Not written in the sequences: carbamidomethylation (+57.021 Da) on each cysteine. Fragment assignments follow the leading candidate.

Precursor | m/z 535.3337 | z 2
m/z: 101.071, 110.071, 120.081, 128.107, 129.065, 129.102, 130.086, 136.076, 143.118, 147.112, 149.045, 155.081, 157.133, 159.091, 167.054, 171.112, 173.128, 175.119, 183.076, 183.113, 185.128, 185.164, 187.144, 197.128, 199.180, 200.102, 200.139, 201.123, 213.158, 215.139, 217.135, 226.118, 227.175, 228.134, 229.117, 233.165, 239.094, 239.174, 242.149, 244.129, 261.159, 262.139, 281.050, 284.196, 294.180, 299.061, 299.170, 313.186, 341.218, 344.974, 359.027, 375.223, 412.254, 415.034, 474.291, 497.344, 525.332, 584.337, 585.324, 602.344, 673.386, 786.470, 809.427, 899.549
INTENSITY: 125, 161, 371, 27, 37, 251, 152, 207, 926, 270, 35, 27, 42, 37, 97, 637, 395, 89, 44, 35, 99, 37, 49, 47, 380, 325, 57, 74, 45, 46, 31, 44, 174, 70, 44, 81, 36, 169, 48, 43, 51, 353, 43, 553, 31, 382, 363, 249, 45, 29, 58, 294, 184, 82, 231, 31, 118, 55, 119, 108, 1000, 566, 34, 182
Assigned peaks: y1 +K at 147.112 | y2 +D at 262.139 | y3 +I at 375.223 | y4 +V at 474.291 | y5 +Q at 602.344 | y6 +A at 673.386 | y7 +L at 786.470 | y8 +L at 899.549 | b2 +GL at 171.112 | b3 +L at 284.196 | y1-H2O at 129.102 | y1-NH3 at 130.086 | y2-H2O at 244.129 | y5-H2O at 584.337 | y5-NH3 at 585.324 | a2 at 143.118 | int(LA-CO) at 157.133 | int(LA) at 185.128 | int(VI-CO) at 185.164 | int(LL-CO) at 199.180 | int(AQ) at 200.102 | int(QV-CO) at 200.139 | int(ID-CO) at 201.123 | int(VI) at 213.158 | int(LL) at 227.175 | int(QV) at 228.134 | int(ID) at 229.117 | int(AQV) at 299.170 | int(LAQ) at 313.186 | int(QVI) at 341.218 | int(LAQV) at 412.254 | imm. Q at 101.071
Candidate sequences: {"GLLLAQVIDK": "99%"}
Formula: C49H88N12O14 | Error: -1.4 ppm | Backbone bonds with an ion: 8 of 9 | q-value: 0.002

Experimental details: The peptides result from digestion with trypsin. Spectrometer: Q Exactive. Processing: isotope clusters collapsed and converted to charge 1; other peaks left as measured.